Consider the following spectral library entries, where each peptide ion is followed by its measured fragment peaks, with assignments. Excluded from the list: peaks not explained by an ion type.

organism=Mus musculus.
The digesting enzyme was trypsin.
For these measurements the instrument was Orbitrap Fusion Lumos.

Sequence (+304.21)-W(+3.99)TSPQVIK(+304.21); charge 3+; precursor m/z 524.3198
198.123 6.3% int PQ-CO
226.118 41.1% int PQ
282.705 2.4% y2²⁺
305.214 14.1% tag ion
325.187 8.6% int PQV
436.281 4.5% y5-NH3²⁺
444.795 3.1% y5²⁺
451.319 100.0% y1
495.287 17.8% b1
564.403 80.8% y2
568.339 4.9% a2
578.324 7.5% b2-H2O
596.335 20.1% b2
655.371 10.7% a3
663.470 33.6% y3
665.356 21.2% b3-H2O
683.367 72.8% b3
762.410 3.8% b4-H2O
774.503 8.9% y4-NH3
780.420 5.9% b4
791.530 3.3% y4
880.479 3.6% a5
908.478 27.6% b5
1007.541 4.4% b6
Match probability: 0.90